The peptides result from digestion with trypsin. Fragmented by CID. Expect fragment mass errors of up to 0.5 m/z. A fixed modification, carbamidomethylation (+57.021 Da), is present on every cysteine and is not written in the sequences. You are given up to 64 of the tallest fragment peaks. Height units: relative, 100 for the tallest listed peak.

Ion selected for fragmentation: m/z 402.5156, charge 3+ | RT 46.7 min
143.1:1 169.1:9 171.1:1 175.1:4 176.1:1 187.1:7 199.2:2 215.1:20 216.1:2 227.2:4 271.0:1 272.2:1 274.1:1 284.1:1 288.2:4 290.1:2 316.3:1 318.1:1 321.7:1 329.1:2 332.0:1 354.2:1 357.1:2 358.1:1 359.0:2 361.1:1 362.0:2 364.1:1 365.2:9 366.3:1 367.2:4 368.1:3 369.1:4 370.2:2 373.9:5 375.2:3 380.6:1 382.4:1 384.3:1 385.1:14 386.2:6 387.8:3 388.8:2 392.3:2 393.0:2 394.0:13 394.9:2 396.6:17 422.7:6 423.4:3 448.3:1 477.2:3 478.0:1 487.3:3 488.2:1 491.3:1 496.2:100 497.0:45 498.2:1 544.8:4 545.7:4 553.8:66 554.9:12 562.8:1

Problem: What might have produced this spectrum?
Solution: VDFDSSWGHR (almost certain)

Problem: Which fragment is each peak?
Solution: 175.1 -> y1, 187.1 -> a2, 215.1 -> b2, 365.2 -> y6(2+), 369.1 -> y3, 396.6 -> parent-H2O(3+), 422.7 -> y7(2+), 477.2 -> b4, 478.0 -> b4 13C, 496.2 -> y8(2+), 553.8 -> y9(2+)

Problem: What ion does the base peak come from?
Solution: m/z 496.2 is labelled y8(2+), which refers to the last 8 residues (FDSSWGHR), charge 2+.

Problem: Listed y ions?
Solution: y1, y3, y6, y7, y8 and y9.